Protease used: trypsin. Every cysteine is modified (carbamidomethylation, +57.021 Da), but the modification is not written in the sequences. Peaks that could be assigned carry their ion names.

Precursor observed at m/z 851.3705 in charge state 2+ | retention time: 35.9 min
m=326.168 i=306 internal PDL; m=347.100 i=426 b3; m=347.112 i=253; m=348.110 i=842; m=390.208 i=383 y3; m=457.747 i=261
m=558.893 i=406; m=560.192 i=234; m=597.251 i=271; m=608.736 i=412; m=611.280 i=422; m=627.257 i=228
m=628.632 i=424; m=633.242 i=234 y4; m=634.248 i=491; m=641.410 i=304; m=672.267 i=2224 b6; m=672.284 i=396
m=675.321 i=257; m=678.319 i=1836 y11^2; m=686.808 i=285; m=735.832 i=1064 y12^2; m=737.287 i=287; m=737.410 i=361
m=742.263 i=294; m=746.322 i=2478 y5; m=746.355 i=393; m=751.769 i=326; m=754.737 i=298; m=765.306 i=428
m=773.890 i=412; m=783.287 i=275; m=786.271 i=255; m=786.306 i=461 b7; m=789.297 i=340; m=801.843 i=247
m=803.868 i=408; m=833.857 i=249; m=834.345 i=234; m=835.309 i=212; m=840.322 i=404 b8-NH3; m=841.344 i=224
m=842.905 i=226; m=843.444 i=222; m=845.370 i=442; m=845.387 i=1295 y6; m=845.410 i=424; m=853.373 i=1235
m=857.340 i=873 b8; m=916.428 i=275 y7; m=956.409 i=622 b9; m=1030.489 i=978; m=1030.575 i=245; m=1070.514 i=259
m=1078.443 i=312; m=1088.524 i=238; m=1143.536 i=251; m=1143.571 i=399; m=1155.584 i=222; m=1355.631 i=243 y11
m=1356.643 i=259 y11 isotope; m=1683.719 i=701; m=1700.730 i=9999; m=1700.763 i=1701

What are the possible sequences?
CADPDLNAVLY(ph)TNR (secure)